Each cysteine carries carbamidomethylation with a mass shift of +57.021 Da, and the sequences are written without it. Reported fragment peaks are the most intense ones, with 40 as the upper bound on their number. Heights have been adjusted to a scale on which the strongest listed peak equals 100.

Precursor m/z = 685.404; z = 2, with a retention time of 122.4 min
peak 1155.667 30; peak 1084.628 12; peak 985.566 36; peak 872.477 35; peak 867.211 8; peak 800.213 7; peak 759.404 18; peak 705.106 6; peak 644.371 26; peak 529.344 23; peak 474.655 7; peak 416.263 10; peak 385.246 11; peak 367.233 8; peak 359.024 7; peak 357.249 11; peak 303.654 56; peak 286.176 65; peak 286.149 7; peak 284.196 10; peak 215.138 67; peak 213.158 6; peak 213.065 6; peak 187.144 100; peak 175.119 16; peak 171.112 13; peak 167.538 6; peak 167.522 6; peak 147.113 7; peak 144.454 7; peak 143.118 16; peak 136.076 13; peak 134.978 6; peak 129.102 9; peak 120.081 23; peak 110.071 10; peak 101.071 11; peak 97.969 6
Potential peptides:
- TIAVLLDDILQR | secure
Chemical formula: C61H108N16O19
Share of listed intensity explained: 74%
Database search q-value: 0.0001
Species: Homo sapiens
Measured neutral mass: 1368.793 Da
Fragment assignments:
101.071  imm Q
143.118  internal AV-CO
171.112  internal AV
175.119  y1
187.144  a2
213.158  internal VL
215.138  b2
284.196  internal IAV
286.149  y2-NH3
286.176  b3
357.249  a4
367.233  b4-H2O
385.246  b4
416.263  y3
529.344  y4
644.371  y5
759.404  y6
872.477  y7
985.566  y8
1084.628  y9
1155.667  y10

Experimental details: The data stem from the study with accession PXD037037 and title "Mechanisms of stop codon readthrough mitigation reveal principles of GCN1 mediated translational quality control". The study covers Caenorhabditis elegans and Homo sapiens. The peptides come from proteins digested with trypsin. Fragmentation: HCD; instrument: Q Exactive HF.